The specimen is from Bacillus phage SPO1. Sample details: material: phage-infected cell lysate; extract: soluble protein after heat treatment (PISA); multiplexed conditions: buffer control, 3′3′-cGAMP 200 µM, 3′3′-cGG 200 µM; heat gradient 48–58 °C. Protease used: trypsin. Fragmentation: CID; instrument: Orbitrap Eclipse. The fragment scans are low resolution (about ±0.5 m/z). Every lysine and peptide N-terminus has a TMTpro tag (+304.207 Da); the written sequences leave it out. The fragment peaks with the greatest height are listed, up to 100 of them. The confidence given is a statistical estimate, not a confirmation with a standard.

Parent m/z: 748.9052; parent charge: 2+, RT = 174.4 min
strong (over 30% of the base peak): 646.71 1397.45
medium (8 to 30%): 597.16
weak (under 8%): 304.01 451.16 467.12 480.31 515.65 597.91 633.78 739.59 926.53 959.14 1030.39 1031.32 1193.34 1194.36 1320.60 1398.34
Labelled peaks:
304.01	y2
467.12	y3
597.16	b9++
1030.39	b8
1031.32	b8 isotope
1193.34	b9
1194.36	b9 isotope
Proposed peptides: {"QAGGEVLAYVW": 0.90}
Modified residues: only the fixed ones
Elemental formula: C64[13C]7H106N14[15N]2O19
Calculated monoisotopic mass: 1495.7996 Da
Precursor error: -2.5 ppm
Bonds covered: 2 of 10
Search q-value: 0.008
Order not shown by the fragments: Q1-A8, V10-W11